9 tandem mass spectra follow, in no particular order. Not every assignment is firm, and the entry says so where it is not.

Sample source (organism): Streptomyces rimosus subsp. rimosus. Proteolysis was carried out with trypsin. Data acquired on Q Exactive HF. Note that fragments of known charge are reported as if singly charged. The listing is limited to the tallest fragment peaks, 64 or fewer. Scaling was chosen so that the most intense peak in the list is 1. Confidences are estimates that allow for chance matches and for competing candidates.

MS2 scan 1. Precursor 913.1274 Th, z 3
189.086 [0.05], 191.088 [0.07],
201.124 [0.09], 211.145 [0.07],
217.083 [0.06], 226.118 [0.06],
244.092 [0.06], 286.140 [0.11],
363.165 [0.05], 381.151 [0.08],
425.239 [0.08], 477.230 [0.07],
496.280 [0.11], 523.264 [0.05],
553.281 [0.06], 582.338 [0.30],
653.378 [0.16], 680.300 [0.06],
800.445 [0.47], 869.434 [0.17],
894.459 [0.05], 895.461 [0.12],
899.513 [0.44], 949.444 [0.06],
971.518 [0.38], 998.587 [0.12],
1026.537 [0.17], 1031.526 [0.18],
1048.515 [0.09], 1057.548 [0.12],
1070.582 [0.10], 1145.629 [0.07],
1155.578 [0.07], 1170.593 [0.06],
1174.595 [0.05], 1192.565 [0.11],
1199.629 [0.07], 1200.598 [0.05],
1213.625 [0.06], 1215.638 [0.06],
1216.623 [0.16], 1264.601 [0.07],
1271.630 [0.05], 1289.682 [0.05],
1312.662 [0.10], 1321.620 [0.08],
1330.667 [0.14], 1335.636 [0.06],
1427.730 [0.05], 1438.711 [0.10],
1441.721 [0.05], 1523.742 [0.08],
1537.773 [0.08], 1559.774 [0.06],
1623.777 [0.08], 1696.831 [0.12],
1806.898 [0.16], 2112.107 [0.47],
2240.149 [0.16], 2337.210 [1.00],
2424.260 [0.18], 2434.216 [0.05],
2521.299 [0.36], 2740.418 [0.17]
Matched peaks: y6 582.338 | y7 653.378 | y8 800.445 | y9 899.513 | y10 998.587 | y11 1145.629 | y13 1289.682 | y22 2112.107 | y24 2240.149 | y25 2337.210 | y26 2424.260 | y27 2521.299 | b2 217.083 | b25^2 1155.578 | y12-NH3 1215.638 | a2 189.086 | a3 286.140 | int PGA 226.118
Possible peptides:
#1 SEPSPGAPGRPGGDSVGSFVVFAPGVGPR [0.90]

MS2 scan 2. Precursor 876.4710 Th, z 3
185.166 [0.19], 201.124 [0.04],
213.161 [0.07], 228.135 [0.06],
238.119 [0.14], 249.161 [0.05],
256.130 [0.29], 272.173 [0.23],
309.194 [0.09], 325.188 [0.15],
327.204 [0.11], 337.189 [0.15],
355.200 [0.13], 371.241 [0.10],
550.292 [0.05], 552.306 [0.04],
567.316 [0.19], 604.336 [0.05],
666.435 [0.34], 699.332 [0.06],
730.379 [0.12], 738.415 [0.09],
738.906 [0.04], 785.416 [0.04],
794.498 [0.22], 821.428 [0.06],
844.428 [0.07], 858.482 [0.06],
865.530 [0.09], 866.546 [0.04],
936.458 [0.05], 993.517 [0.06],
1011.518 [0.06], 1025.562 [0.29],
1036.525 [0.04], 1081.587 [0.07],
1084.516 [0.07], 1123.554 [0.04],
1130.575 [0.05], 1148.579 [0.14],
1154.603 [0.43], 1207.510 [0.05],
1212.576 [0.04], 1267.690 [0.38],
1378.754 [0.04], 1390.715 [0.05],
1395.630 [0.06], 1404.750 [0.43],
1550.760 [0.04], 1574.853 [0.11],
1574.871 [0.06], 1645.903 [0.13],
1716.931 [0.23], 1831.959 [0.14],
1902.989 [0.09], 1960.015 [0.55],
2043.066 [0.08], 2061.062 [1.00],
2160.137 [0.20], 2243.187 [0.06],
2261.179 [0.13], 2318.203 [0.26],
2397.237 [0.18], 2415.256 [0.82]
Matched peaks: y2 272.173 | y3 371.241 | y6 666.435 | y8 794.498 | y9 865.530 | y10 1025.562 | y11 1154.603 | y12 1267.690 | y13 1404.750 | y15 1574.853 | y16 1645.903 | y17 1716.931 | y18 1831.959 | y19 1902.989 | y20 1960.015 | y21 2061.062 | y22 2160.137 | y23 2261.179 | y24 2318.203 | y25 2415.256 | b2 213.161 | y21-H2O 2043.066 | y23-H2O 2243.187 | y25-H2O 2397.237 | a2 185.166 | int TV 201.124 | int PGT-H2O 238.119 | int PGT 256.130 | int GAPV 325.188 | int VPGT 355.200
Possible peptides:
#1 IVPGTVTGADAAGLHLEC(cam)AGAPVVVPR [0.99]

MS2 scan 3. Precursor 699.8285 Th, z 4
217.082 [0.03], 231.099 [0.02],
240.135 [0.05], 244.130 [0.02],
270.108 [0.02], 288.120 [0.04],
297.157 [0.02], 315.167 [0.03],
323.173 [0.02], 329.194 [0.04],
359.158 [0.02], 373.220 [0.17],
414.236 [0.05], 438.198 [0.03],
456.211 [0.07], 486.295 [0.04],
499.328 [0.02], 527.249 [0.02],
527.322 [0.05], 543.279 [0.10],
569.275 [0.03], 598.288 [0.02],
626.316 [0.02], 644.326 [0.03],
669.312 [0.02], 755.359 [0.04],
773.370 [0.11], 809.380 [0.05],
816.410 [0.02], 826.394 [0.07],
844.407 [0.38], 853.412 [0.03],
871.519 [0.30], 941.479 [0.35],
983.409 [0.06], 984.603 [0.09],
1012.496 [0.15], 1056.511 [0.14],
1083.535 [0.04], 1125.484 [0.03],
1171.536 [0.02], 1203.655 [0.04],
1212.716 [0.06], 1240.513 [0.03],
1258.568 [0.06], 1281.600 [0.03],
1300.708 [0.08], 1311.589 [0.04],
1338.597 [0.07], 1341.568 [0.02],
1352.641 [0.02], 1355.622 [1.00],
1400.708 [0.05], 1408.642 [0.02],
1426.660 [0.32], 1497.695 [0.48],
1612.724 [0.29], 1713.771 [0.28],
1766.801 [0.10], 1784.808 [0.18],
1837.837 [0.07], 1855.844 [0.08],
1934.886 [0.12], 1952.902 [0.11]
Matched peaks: y3 373.220 | y8 941.479 | y9 1056.511 | y10 1171.536 | y11 1258.568 | y12 1355.622 | y13 1426.660 | y14 1497.695 | y15 1612.724 | y16 1713.771 | y17 1784.808 | y19 1952.902 | b2 244.130 | b5 543.279 | b6 644.326 | b7 773.370 | b8 844.407 | b10 1012.496 | b11 1083.535 | b26^2 1311.589 | y7-NH3 853.412 | y12-NH3 1338.597 | y12-H2O^2 669.312 | y13-H2O 1408.642 | y17-H2O 1766.801 | y19-H2O 1934.886 | b6-H2O 626.316 | b7-H2O 755.359 | b8-H2O 826.394 | b13-H2O 1281.600 | b14-H2O 1352.641 | a8 816.410 | int TD 217.082 | int TE 231.099 | int APA 240.135 | int ATD-H2O 270.108 | int ATD 288.120 | int AATD 359.158 | int PAATD 456.211 | int PAATDA 527.249
Possible peptides:
#1 KDEAVTEAPAATDAAPSDDAPREDTPR [0.98]

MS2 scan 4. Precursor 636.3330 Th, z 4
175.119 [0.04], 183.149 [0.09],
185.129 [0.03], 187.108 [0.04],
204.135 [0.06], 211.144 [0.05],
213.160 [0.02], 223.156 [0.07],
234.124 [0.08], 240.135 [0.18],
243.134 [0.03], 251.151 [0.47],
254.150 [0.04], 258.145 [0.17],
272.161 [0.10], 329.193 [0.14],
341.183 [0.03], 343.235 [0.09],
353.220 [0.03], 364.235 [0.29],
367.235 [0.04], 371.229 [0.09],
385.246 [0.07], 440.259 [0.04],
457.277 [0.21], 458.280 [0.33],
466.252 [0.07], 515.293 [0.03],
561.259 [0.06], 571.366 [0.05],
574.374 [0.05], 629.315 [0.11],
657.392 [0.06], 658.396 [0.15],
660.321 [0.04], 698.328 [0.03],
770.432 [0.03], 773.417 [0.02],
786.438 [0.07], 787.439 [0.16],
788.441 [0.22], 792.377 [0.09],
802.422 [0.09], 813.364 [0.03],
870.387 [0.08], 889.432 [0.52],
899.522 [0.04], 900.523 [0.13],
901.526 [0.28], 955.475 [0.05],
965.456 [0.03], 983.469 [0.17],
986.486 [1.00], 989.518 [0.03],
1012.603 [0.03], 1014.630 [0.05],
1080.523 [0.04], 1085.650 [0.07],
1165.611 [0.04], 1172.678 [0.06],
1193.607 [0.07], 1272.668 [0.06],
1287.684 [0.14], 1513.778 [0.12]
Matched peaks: y1 175.119 | y3 329.193 | y4 466.252 | y5 629.315 | y6 792.377 | y7 889.432 | y8 986.486 | b2 251.151 | b3 364.235 | b5 574.374 | b9^2 515.293 | a2 223.156 | int LP-CO 183.149 | int LP 211.144 | int LE 243.134 | int PDK 341.183
Possible peptides:
#1 LHLPIPDKDLEDGLPPYYHPGR [0.99]

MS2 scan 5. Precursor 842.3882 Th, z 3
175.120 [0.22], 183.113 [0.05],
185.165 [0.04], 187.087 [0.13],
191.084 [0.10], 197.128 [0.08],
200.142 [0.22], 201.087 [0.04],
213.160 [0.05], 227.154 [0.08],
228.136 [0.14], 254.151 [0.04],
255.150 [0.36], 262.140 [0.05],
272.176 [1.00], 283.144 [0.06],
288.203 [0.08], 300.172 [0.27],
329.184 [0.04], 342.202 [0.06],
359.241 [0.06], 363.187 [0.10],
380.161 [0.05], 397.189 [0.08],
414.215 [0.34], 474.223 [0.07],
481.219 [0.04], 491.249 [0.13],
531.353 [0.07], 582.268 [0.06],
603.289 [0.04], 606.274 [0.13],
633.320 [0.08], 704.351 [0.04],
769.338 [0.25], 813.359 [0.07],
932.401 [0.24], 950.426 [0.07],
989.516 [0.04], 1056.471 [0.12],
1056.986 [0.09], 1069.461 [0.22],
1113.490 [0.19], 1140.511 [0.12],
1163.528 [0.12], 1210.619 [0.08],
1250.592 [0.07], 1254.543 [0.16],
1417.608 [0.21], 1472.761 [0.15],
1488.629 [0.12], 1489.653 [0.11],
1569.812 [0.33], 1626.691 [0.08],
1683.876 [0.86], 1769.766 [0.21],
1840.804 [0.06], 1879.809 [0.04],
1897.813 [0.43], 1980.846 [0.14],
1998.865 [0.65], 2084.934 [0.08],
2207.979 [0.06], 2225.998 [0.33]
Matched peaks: y2 262.140 | y3 363.187 | y4 491.249 | y5 606.274 | y6 769.338 | y7 932.401 | y8 1069.461 | y9 1140.511 | y10 1254.543 | y11 1417.608 | y12 1488.629 | y13^2 813.359 | y15 1769.766 | y16 1840.804 | y17 1897.813 | y18 1998.865 | y19^2 1056.471 | y20 2225.998 | y20^2 1113.490 | b2 300.172 | b3 414.215 | y4-NH3 474.223 | y17-H2O 1879.809 | y18-H2O 1980.846 | y20-H2O 2207.979 | b3-NH3 397.189 | a2 272.176 | int IN-CO 200.142 | int IN 228.136 | int NLT 329.184
Possible peptides:
#1 WINLTGASGHAYNAHYYDQTDK [0.99]

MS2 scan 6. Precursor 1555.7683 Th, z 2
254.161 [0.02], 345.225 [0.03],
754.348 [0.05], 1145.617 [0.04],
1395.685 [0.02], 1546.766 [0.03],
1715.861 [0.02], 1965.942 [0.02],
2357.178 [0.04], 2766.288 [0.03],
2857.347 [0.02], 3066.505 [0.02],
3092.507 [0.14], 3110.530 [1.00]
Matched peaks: y3 345.225 | y11 1145.617 | y16 1715.861 | b2 254.161 | b7 754.348 | b14 1395.685 | b19 1965.942 | p-H2O^2 1546.766 | p 3110.530
Possible peptides:
#1 RPEQAGDLLSAGAEPVVC(cam)DLETATVADVAR [0.60]

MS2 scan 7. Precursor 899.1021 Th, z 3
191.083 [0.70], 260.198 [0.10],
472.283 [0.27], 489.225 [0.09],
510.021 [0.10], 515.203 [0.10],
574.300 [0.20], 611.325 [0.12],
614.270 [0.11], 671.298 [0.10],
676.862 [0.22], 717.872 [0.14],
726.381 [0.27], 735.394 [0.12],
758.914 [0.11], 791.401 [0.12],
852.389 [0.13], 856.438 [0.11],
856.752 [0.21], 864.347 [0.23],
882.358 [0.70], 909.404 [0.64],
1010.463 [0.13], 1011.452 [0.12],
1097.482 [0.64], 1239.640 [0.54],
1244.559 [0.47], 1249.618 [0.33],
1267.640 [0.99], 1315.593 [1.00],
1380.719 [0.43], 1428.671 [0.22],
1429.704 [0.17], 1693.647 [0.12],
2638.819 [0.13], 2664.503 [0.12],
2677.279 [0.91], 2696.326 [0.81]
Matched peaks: y4 489.225 | y7 852.389 | y8 909.404 | y9 1010.463 | y10 1097.482 | y11 1244.559 | y12 1315.593 | y13 1428.671 | b12 1267.640 | b13 1380.719 | b14^2 726.381 | y11-NH3^2 614.270 | b12-H2O 1249.618 | b14-NH3^2 717.872 | b15-NH3^2 791.401 | a12 1239.640
Possible peptides:
#1 EPGRPVVHNSGHLAFSTGPHEC(cam)PGR [0.90]

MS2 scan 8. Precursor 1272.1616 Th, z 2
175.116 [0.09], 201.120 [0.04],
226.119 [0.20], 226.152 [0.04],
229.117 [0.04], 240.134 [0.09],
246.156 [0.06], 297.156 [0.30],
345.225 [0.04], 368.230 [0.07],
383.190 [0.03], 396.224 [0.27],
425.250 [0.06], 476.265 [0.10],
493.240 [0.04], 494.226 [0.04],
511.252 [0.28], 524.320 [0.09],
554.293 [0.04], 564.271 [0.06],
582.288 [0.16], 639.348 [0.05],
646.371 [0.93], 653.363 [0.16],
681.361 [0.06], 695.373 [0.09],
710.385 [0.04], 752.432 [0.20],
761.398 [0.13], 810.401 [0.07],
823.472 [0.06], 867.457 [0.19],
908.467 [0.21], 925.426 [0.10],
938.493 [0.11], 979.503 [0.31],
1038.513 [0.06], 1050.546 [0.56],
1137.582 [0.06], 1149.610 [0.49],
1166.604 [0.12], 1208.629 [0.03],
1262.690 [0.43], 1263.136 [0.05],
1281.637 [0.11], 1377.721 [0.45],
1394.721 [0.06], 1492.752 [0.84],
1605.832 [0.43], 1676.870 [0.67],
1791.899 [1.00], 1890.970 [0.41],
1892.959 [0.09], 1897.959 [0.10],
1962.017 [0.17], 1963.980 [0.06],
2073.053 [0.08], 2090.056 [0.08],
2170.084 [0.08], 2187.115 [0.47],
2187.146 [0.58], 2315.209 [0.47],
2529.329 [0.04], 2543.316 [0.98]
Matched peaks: y2 246.156 | y3 345.225 | y4 476.265 | y6 646.371 | y7 761.398 | y8 908.467 | y9 979.503 | y10 1050.546 | y11 1149.610 | y12 1262.690 | y13 1377.721 | y14 1492.752 | y15 1605.832 | y16 1676.870 | y17 1791.899 | y18 1890.970 | y19 1962.017 | y20 2090.056 | y21 2187.115 | y22 2315.209 | b2 229.117 | b6 653.363 | b7 752.432 | b8 867.457 | b9 938.493 | b11 1166.604 | b12 1281.637 | b13 1394.721 | b18 1897.959 | y20-NH3 2073.053 | y21-NH3 2170.084 | p 2543.316 | int PQ 226.119 | int PQA 297.156 | int PQAV 396.224 | int KPQA 425.250 | int PQAVD 511.252 | int PQAVDA 582.288
Possible peptides:
#1 VEKPQAVDAIDDIVAAFDGIMVAR [0.99]

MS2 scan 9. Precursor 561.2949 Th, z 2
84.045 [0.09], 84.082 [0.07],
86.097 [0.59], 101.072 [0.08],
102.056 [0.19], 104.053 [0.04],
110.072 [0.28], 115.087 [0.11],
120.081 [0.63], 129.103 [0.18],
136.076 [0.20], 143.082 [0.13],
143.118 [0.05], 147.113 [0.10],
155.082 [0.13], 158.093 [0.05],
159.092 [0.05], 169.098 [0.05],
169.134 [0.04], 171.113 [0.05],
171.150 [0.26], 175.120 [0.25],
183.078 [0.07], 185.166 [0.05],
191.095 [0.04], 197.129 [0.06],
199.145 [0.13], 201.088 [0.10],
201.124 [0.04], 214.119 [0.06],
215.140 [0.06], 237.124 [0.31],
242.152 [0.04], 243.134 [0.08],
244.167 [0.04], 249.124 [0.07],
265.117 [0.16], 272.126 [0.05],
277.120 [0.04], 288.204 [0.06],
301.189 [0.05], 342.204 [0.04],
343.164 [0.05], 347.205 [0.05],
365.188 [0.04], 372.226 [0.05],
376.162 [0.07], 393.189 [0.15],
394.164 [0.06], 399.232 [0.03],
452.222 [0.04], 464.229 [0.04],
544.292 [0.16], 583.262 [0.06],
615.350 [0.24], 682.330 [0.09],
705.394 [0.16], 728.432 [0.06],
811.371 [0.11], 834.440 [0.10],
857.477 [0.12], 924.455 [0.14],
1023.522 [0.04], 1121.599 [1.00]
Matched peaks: y1 175.120 | y5 615.350 | y6 728.432 | y7 857.477 | b2 265.117 | b3 394.164 | y1-NH3 158.093 | y3-H2O 399.232 | a2 237.124 | E-H2O immonium 84.045 | L/I immonium 86.097 | E immonium 102.056 | Y immonium 136.076
Possible peptides:
#1 TYEIPTLER [0.98]